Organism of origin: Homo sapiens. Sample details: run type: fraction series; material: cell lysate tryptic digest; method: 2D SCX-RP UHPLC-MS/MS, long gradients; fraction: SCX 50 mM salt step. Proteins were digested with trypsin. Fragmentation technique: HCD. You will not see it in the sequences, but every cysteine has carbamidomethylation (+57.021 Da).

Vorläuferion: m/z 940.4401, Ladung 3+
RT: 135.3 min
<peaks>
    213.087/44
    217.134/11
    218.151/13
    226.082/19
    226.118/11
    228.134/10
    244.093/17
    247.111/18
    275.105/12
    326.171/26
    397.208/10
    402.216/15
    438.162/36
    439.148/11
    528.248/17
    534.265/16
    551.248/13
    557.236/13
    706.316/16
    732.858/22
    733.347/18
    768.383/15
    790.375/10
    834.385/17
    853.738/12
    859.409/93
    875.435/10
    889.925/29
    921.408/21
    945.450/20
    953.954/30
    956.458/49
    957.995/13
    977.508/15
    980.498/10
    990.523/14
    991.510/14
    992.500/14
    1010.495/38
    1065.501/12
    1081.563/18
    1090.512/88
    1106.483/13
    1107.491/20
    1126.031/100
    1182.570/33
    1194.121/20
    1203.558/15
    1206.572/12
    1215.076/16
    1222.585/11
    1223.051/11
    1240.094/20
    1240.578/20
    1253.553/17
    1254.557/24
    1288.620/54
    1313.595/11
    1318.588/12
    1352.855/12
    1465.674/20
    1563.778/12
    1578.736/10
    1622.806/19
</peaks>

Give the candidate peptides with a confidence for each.
ENPDLACLQSIIFDEERSPEEQ(+0.98)AK
Probability: 99%

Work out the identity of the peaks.
y19++ at 1126.031 | y22+++ at 859.409 | y18++ at 1090.512 | y22++ at 1288.620 | int(PD) at 213.087 | y17++ at 1010.495 | b4-H2O at 438.162 | y20++ at 1182.570 | y16++ at 953.954 | y15++ at 889.925 | int(PDL) at 326.171 | y8 at 945.450 | y21++ at 1240.094 | b2-H2O at 226.082 | b2 at 244.093 | y10 at 1203.558 | b5-H2O at 551.248 | y2 at 218.151 | int(PDLAC) at 557.236 | y11 at 1318.588 | b4-NH3 at 439.148 | int(PDLA) at 397.208 | y13 at 1578.736